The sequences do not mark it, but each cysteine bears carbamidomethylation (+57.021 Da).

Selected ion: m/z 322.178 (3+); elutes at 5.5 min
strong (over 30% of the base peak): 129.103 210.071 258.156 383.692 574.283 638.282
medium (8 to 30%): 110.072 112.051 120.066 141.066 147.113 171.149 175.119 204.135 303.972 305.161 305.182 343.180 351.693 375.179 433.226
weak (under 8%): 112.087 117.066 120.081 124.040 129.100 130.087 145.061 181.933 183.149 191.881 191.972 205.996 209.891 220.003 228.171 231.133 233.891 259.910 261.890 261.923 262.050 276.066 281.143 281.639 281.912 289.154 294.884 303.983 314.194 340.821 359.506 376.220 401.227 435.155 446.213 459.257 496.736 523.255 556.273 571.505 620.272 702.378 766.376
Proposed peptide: VVKDM[+15.9949]ATGK
Posterior probability: 0.99
Runners-up: none
Mods: oxidation on M5
Molecular formula: C40H73N11O14S
Monoisotopic mass: 963.5059 Da
Intensity explained: 54%
Labelled peaks: 129.103: y1-H2O | 130.087: y1-NH3 | 147.113: y1 | 171.149: a2 | 204.135: y2 | 289.154: y8+++ | 305.182: y3 | 351.693: y7-CH4SO++ | 375.179: y7-NH3++ | 376.220: y4 | 383.692: y7++ | 401.227: y8-CH4SO++ | 433.226: y8++ | 435.155: int. DM[+15.9949]AT | 459.257: y5-CH4SO | 523.255: y5 | 574.283: y6-CH4SO | 620.272: y6-H2O | 638.282: y6 | 702.378: y7-CH4SO | 766.376: y7

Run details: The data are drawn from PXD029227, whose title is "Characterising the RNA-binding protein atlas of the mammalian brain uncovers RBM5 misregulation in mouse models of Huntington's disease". Organism of origin: Mus musculus. Conditions of this sample: material: brain hemisphere dissociated cells; genotype: wild type (R6/2 littermate); treatment: UV cross-linked (254 nm); extract: oligo(dT) pull-down of RNA-bound peptides; method: Q Exactive HF, C18 nanoLC, DDA. The digest was prepared with trypsin. Acquired with HCD fragmentation.